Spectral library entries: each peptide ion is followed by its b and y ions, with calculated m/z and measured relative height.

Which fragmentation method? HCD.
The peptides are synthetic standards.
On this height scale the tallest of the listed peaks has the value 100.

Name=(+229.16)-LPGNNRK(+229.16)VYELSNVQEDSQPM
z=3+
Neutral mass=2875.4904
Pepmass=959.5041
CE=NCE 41
150.058;12 y1
247.111;100 y2
343.254;49 b1
441.261;1 b6^2
497.328;1 b3
611.371;5 b4
669.424;3 b8^2
725.414;2 b5
750.956;5 b9^2
815.477;16 b10^2
872.020;6 b11^2
881.515;2 b6
915.536;8 b12^2
972.557;31 b13^2
1022.091;4 b14^2
1086.120;2 b15^2
1208.155;3 b17^2

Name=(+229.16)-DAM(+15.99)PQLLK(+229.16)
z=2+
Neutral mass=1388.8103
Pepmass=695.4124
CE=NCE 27
345.197;58 b1
376.276;72 y1
414.281;7 y5^2
416.234;31 b2
487.799;6 y6^2
489.360;30 y2
563.270;93 b3
602.444;15 y3
730.502;5 y4
788.381;7 b5
827.555;100 y5
901.465;12 b6
974.591;8 y6
1014.549;17 b7
1045.628;13 y7

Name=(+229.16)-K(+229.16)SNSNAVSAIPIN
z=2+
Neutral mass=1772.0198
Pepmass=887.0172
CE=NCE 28
246.145;2 y2
343.198;39 y3
456.282;3 y4
530.811;2 b6^2
580.345;9 b7^2
587.428;2 b1
623.861;13 b8^2
659.380;69 b9^2
715.922;100 b10^2
764.448;4 b11^2
820.990;11 b12^2
1060.615;2 b6
1159.684;3 b7
1246.716;2 b8
1317.753;8 b9
1430.837;26 b10

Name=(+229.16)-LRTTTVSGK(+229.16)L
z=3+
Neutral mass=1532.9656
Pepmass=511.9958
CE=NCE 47
132.102;7 y1
250.181;24 b2^2
300.705;4 b3^2
343.254;36 b1
351.229;5 b4^2
366.744;2 y5^2
401.753;13 b5^2
451.287;5 b6^2
489.360;21 y2
494.803;4 b7^2
499.355;8 b2
523.314;6 b8^2
546.381;47 y3
596.367;7 y9^2
633.413;100 y4
701.451;3 b4
732.482;18 y5
802.498;9 b5
833.529;7 y6
901.567;3 b6
934.577;3 y7
988.599;3 b7
1035.625;4 y8
1045.620;15 b8

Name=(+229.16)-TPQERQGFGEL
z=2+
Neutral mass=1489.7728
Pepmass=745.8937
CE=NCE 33
331.218;100 b1
421.240;9 b5^2
580.788;9 y10^2
587.314;9 b8^2
680.346;55 b10^2
685.372;18 b4
806.416;9 y7
1160.569;55 y10

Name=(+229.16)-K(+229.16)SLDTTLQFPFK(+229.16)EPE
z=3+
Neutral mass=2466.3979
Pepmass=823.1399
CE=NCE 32
148.060;2 y1
245.113;20 y2
294.218;1 b1^2
337.734;2 b2^2
394.276;4 b3^2
451.789;43 b4^2
488.271;26 y6^2
502.313;9 b5^2
552.837;43 b6^2
561.805;8 y7^2
609.379;43 b7^2
673.408;100 b8^2
731.414;28 y4
746.942;24 b9^2
878.482;11 y5
902.571;4 b4
975.535;46 y6
1003.619;2 b5
1047.632;1 b12^2
1104.667;4 b6
1112.153;2 b13^2
1122.603;12 y7
1217.751;5 b7
1250.662;3 y8
1345.809;5 b8
1492.878;2 b9

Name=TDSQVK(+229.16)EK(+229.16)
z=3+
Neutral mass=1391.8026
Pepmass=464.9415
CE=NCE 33
217.082;27 b2
376.276;23 y1
431.792;100 y3^2
432.173;4 b4
481.326;77 y4^2
505.318;28 y2
545.355;22 y5^2
588.871;83 y6^2
646.385;17 y7^2

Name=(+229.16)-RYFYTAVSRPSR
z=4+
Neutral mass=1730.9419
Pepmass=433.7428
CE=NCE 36
175.119;100 y1
180.106;10 y3^2
193.639;17 b1^2
262.151;11 y2
301.672;5 y5^2
348.705;7 b3^2
351.206;19 y6^2
359.204;65 y3
386.725;41 y7^2
430.237;15 b4^2
437.249;90 y8^2
458.589;17 b9^3
480.761;42 b5^2
516.279;53 b6^2
518.780;50 y9^2
519.951;14 b11^3
565.813;24 b7^2
592.315;14 y10^2
609.329;11 b8^2
673.846;10 y11^2

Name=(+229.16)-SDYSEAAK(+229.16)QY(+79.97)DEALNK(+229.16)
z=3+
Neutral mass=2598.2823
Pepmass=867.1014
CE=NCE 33
317.202;6 b1
376.276;40 y1
432.229;97 b2
490.319;39 y2
595.292;15 b3
603.403;27 y3
655.853;54 b8^2
674.440;34 y4
682.325;13 b4
719.883;27 b9^2
803.482;67 y5
811.367;33 b5
823.931;29 y9^2
841.397;17 b10^2
859.450;43 y10^2
882.404;17 b6
894.969;31 y11^2
898.911;100 b11^2
918.509;14 y6
953.441;18 b7
963.432;27 b12^2
998.951;32 b13^2
1003.006;18 y13^2
1055.493;25 b14^2
1084.537;50 y14^2
1112.514;22 b15^2
1142.051;17 y15^2
1161.539;20 y7

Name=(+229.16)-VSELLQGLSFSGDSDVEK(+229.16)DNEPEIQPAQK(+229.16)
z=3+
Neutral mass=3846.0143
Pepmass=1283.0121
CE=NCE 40
329.239;30 b1
376.276;38 y1
416.271;16 b2
504.334;22 y2
545.313;69 b3
575.371;11 y3
658.397;60 b4
672.424;100 y4
771.481;35 b5
800.483;9 y5
899.540;22 b6
913.567;7 y6
928.020;2 y12^2
956.561;21 b7
1042.075;2 y14^2
1042.609;8 y7
1069.646;9 b8
1139.662;20 y8
1156.677;6 b9
1268.705;3 y9
1382.748;4 y10
1497.775;2 y11

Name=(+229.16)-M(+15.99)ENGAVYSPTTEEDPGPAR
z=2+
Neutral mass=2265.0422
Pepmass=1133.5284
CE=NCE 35
175.119;5 y1
377.206;2 b1
497.283;100 y5
506.248;1 b2
612.310;2 y6
748.350;3 b5
847.418;3 b6
1010.481;2 b7
1097.513;2 b8
1169.543;4 y11
1256.575;4 y12
1419.639;4 y13
1518.707;2 y14
1646.766;2 y16
1760.809;2 y17
1769.774;2 b14

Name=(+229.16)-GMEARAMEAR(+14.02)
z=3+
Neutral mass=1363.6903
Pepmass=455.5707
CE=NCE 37
189.135;100 y1
260.172;52 y2
287.192;11 b1
374.200;6 y6^2
387.710;8 b5^2
389.214;20 y3
409.719;82 y7^2
418.232;26 b2
488.749;8 b7^2
520.255;23 y4
547.275;55 b3
553.270;29 b8^2
588.789;8 b9^2
591.292;44 y5
618.312;16 b4